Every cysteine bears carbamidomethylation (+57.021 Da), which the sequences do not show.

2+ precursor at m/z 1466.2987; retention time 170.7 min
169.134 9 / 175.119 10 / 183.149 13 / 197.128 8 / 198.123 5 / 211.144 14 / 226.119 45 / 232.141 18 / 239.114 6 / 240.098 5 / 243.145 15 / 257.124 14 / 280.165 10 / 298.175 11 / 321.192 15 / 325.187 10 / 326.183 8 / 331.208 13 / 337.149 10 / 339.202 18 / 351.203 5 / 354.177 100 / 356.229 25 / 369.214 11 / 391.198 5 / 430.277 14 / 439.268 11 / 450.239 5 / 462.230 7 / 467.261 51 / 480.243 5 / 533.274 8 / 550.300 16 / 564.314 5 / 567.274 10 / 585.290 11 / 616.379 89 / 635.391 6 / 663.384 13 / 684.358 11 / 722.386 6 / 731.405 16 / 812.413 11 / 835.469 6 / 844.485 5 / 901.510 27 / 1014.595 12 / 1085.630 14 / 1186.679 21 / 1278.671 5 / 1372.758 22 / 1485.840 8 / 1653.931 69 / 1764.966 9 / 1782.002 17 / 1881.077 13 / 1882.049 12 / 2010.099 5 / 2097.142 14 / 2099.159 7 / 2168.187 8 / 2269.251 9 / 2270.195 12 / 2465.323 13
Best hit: LPQQPVTASEVQPALWTALGIDSVVVGR - 99%
Precursor mass error: -1.3 ppm; Protein: Tol-Pal system protein TolB (tolB, B4ESS4); Precursor neutral mass: 2930.583 Da; Order not fixed by the main ion series: L1-P2, E10-V11, P13-A14, S23-V24
What each peak is: 169.13: internal PV-CO, 175.12: y1, 183.15: a2, 197.13: internal PV, 198.12: internal PQ-CO, 211.14: b2, 226.12: internal PQ, 232.14: y2, 257.12: internal QQ, 280.17: internal PVT-H2O, 298.18: internal PVT, 321.19: b3-H2O, 325.19: internal QPV, 331.21: y3, 339.20: b3, 354.18: internal PQQ, 369.21: internal PVTA, 430.28: y4, 439.27: a4, 450.24: b4-NH3, 467.26: b4, 550.30: internal PQQPV, 564.31: b5, 585.29: internal PVTASE, 616.38: y6, 635.39: a6, 663.38: b6, 731.41: y7, 835.47: b8, 844.49: y8, 901.51: y9, 1014.60: y10, 1085.63: y11, 1186.68: y12, 1278.67: b12, 1372.76: y13, 1485.84: y14, 1653.93: y16, 1764.97: y17-NH3, 1782.00: y17, 2010.10: y19, 2097.14: y20, 2168.19: y21, 2465.32: y24

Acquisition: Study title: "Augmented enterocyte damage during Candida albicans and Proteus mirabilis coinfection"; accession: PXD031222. Species listed for the study: Candida albicans and Proteus mirabilis HI4320. Conditions of this sample: strain: HI4320; medium: KBM cell culture medium; treatment: none (unconditioned medium); time: 5 h. Digest: trypsin. Source instrument: Q Exactive HF.